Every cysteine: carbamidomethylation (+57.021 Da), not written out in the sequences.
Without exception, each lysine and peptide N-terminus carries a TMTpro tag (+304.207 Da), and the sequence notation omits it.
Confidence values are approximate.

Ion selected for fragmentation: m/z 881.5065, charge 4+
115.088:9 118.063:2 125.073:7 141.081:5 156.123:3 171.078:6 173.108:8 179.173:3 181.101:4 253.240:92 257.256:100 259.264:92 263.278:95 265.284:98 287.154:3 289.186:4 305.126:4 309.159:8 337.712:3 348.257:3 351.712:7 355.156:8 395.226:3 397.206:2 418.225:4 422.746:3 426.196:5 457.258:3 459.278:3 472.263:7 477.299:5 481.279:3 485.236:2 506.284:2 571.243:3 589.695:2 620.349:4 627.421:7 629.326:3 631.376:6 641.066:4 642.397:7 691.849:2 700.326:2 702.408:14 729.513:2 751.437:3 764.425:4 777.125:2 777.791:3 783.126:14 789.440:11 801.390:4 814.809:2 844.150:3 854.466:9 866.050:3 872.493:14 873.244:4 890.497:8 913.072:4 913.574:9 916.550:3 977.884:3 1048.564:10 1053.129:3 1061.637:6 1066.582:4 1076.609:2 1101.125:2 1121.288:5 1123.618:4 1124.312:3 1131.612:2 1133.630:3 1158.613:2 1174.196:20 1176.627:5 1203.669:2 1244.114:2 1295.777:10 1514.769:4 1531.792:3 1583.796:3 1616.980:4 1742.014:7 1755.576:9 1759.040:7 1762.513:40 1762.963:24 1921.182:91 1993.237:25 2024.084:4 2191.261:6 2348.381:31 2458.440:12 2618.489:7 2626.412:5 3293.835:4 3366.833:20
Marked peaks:
y6 1295.777
y8 2+ 913.072
y10 1993.237
y11 2+ 1061.637
y13 2+ 1174.196
y13 3+ 783.126
b2 477.299
b4 631.376
b5 702.408
b6 789.440
b7 890.497
b9 1048.564
b10 1176.627
y11-NH3 2+ 1053.129
y14-NH3 2458.440
b7-H2O 872.493
b10-H2O 1158.613
b14-H2O 1583.796
a1 348.257
Proposed sequence: ATPGASTASQPQEAPPKPAEDKK (confidence 99%)
Modified residues: only the fixed ones
Molecular formula: C130[13C]28H260N32[15N]8O48
Monoisotopic mass: 3521.9836 Da
Mass error: +3.8 ppm
Share of listed intensity explained: 15%
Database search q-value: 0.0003
Precursor neutral mass: 3521.997 Da
Order taken from the database: A1-T2, P3-G4, A8-S9, P11-Q12, A14-P15, P16-K17, P18-K23

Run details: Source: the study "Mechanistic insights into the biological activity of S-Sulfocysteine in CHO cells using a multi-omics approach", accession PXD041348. The biological source of the sample is Cricetulus griseus. Recorded for this sample: run type: fraction series; strain: CHO-K1 GS; material: cells; extract: tryptic peptides, high pH reversed-phase fraction; fraction: fraction 3. enzyme=trypsin. Spectra from timsTOF Pro.